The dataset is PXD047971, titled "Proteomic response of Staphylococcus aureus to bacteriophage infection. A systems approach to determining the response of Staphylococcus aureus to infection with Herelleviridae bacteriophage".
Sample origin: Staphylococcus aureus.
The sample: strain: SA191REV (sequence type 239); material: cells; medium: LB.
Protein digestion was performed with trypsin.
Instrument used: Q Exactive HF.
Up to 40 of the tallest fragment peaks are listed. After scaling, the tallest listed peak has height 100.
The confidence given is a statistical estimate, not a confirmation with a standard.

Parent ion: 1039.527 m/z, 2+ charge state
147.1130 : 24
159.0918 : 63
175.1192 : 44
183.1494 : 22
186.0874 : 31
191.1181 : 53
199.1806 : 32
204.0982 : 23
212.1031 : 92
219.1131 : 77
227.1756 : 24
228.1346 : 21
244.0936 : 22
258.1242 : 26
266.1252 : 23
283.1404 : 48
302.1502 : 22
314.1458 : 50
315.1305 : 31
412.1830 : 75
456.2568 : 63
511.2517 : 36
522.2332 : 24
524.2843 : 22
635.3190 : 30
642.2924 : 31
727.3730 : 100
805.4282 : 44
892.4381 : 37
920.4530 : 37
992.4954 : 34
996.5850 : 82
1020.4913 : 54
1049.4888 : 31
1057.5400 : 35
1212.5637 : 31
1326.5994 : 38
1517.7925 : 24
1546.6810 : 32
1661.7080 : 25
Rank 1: FALPNAEVMIHQPLGGAQGQ, 0.60; else another sequence or form, 0.40
Fragment matches: 186.09 [y2-H2O] | 191.12 [a2] | 204.10 [y2] | 219.11 [b2] | 314.15 [y3-H2O] | 315.13 [y3-NH3] | 727.37 [y8] | 992.50 [y10]